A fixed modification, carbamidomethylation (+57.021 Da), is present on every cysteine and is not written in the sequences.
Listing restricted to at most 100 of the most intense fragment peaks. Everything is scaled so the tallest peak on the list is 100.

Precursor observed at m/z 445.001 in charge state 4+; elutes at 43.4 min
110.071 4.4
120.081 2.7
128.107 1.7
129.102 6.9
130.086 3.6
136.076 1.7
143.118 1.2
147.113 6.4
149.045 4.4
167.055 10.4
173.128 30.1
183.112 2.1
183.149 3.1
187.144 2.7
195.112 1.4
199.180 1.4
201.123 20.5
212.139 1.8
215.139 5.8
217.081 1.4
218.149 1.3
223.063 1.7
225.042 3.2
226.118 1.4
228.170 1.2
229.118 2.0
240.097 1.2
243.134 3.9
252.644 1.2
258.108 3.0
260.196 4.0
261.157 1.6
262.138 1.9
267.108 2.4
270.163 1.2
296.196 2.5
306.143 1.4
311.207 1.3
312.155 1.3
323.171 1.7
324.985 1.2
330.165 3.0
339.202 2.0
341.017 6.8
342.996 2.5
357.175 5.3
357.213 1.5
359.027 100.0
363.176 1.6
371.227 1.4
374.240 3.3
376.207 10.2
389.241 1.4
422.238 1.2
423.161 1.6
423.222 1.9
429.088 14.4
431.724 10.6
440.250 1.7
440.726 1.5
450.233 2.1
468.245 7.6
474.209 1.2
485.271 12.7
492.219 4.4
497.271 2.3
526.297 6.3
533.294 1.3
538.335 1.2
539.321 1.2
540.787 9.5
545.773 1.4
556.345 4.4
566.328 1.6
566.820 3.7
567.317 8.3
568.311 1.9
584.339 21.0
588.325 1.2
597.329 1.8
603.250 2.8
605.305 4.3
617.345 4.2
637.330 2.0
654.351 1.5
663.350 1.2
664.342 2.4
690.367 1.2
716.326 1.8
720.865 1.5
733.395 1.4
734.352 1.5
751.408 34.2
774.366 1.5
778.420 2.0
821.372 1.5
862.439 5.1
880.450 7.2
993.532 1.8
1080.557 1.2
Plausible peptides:
1. KVEQVLSLEPQHELK	0.99
Molecular formula: C79H133N21O25
Taxon: Homo sapiens
Observed mass: 1775.975 Da
Assignments:
* 110.07 = imm(H)
* 129.10 = y1-H2O
* 130.09 = y1-NH3
* 147.11 = y1
* 228.17 = b2
* 260.20 = y2
* 312.16 = internal SLE-H2O
* 330.17 = internal SLE
* 339.20 = b3-H2O
* 357.18 = internal VEQ
* 357.21 = b3
* 363.18 = internal PQH
* 371.23 = y3-H2O
* 376.21 = y6 2+
* 389.24 = y3
* 431.72 = y7-H2O 2+
* 440.73 = y7 2+
* 468.25 = b4-NH3
* 485.27 = b4
* 492.22 = internal EPQH
* 497.27 = y8 2+
* 526.30 = y4
* 540.79 = y9 2+
* 556.35 = a5
* 566.33 = b5-H2O
* 567.32 = b5-NH3
* 584.34 = b5
* 588.33 = y10-H2O 2+
* 597.33 = y10 2+
* 605.31 = internal PQHEL
* 617.35 = b11-H2O 2+
* 637.33 = y5-NH3
* 654.35 = y5
* 733.40 = y6-H2O
* 751.41 = y6
* 862.44 = y7-H2O
* 880.45 = y7
* 993.53 = y8
* 1080.56 = y9

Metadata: The sample was sourced from Homo sapiens. Tandem mass spectra were obtained by HCD.